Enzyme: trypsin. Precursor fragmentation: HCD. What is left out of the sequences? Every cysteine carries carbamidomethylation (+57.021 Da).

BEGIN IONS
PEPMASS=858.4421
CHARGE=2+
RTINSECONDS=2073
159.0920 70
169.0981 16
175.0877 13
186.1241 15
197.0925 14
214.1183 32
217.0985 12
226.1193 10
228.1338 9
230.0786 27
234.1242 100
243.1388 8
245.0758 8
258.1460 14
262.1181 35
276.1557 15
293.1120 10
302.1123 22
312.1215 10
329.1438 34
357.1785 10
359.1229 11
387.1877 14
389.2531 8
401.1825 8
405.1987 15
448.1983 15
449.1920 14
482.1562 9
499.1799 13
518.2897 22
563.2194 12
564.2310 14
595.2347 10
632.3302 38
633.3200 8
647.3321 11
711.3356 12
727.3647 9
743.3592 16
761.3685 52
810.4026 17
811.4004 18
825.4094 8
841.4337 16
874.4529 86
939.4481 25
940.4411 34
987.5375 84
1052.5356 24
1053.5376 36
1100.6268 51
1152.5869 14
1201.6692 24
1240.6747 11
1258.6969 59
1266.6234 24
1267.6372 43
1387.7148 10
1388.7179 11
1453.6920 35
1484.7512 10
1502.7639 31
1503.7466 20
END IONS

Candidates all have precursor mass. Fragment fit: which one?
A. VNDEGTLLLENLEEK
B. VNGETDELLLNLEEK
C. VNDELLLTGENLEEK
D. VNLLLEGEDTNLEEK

A, namely VNDEGTLLLENLEEK. Matching the b and y ions to the spectrum gives 14 for A, 7 for B, 10 for C and 6 for D.

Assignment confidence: near certain
Explained peaks:
  276.16 y2
  405.20 y3
  518.29 y4
  632.33 y5
  761.37 y6
  874.45 y7
  987.54 y8
  1100.63 y9
  1201.67 y10
  1258.70 y11
  1387.71 y12
  1502.76 y13
  214.12 b2
  329.14 b3
  258.15 y2-H2O
  387.19 y3-H2O
  743.36 y6-H2O
  1240.67 y11-H2O
  1484.75 y13-H2O
  197.09 b2-NH3
  312.12 b3-NH3
  711.34 b7-H2O
  825.41 b8-NH3
  186.12 a2
  228.13 int NL
  230.08 int ND
  245.08 int DE
  357.18 int LEN
  359.12 int NDE
  1388.72 y12 M+1